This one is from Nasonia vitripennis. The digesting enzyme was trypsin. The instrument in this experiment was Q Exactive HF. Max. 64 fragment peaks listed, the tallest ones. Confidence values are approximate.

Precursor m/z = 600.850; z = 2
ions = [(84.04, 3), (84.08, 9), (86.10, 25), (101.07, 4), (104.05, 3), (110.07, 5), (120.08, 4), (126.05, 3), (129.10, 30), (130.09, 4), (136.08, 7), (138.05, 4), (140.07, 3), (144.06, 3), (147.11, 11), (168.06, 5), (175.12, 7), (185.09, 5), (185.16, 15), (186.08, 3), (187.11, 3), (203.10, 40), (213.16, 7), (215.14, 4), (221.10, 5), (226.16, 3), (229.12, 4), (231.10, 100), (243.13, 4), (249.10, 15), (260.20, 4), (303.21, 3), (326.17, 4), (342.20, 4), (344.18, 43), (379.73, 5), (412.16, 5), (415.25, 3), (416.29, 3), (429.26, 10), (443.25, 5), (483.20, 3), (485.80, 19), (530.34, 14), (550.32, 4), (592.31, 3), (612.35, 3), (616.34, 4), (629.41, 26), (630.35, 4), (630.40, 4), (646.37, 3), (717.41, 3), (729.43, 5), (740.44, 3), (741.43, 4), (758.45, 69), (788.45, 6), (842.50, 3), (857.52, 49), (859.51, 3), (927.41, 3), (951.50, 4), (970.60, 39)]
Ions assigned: 147.11 -> y1+ +K, 303.21 -> y2+ +R, 416.29 -> y3+ +L, 530.34 -> y4+ +N, 629.41 -> y5+ +V, 758.45 -> y6+ +E, 379.73 -> y6++, 857.52 -> y7+ +V, 429.26 -> y7++, 970.60 -> y8+ +L, 485.80 -> y8++, 550.32 -> y9++ +E, 231.10 -> b2+ +TE, 344.18 -> b3+ +L, 443.25 -> b4+ +V, 129.10 -> y1-H2O+, 130.09 -> y1-NH3+, 740.44 -> y6-H2O+, 741.43 -> y6-NH3+, 326.17 -> b3-H2O+, 203.10 -> a2+, 415.25 -> a4+, 185.16 -> LV-CO internal, 213.16 -> LV internal, 215.14 -> EL-CO internal, 229.12 -> VE internal, 243.13 -> EL internal, 342.20 -> ELV internal, 84.04 -> immonium E-H2O, 84.08 -> immonium K-NH3, 86.10 -> immonium L/I
Proposed peptide: TELVEVNLRK
ID confidence: 0.99
Modifications: none
Elemental formula: C52H93N15O17
Calculated monoisotopic mass: 1199.6874 Da
Bonds covered: 9 of 9
Protein match: NADP-dependent oxidoreductase domain-containing protein (A0A7M6UVA9)
Protein positions: 89-98
Species: Nasonia vitripennis